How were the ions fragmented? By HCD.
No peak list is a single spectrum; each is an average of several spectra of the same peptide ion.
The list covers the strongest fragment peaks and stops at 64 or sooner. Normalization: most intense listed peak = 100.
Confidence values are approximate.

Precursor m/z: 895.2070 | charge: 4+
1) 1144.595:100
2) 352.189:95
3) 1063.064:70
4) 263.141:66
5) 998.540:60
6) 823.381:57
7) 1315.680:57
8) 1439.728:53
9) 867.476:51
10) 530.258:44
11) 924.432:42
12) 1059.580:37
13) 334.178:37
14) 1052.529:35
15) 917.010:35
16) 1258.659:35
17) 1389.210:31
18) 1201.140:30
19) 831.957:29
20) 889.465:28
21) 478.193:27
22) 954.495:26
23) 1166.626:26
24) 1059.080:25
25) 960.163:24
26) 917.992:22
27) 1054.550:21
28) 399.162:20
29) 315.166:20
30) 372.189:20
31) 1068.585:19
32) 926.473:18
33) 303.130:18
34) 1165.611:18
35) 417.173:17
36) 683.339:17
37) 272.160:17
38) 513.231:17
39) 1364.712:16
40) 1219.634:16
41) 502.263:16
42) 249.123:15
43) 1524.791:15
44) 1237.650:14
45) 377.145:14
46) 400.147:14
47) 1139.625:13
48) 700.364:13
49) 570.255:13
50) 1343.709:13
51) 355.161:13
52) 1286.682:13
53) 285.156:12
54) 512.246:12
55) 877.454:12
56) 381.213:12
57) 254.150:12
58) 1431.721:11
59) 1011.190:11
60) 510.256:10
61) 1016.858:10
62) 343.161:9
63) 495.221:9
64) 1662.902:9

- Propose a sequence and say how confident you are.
  SQSNLGITFNDLYEYVAGLKQAIKTPSEEYAK [0.99]

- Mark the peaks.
  249.123 (int TF); 254.150 (int GIT-H2O); 263.141 (int YV); 272.160 (int GIT); 285.156 (int NLG); 303.130 (b3); 315.166 (int SNL); 334.178 (int YVA); 343.161 (int NDL); 372.189 (int SNLG); 377.145 (int FND); 381.213 (y3); 399.162 (b4-H2O); 400.147 (b4-NH3); 417.173 (b4); 478.193 (int TFND); 502.263 (a5); 510.256 (y4); 512.246 (b5-H2O); 513.231 (b5-NH3); 530.258 (b5); 570.255 (b6-NH3); 683.339 (b7-NH3); 700.364 (b7); 823.381 (y7); 831.957 (y15^2+); 867.476 (y16^2+); 877.454 (y23^3+); 917.010 (y17^2+); 924.432 (y8); 926.473 (y24^3+); 960.163 (y25^3+); 998.540 (y18^2+); 1016.858 (y27^3+); 1052.529 (y9); 1054.550 (y28^3+); 1063.064 (y19^2+); 1144.595 (y20^2+); 1165.611 (y10); 1201.140 (y21^2+); 1219.634 (y11-NH3); 1258.659 (y22^2+); 1315.680 (y23^2+); 1364.712 (y12); 1389.210 (y24^2+); 1439.728 (y25^2+); 1524.791 (y27^2+); 1662.902 (y15)

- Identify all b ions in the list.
  b3, b4, b5 and b7.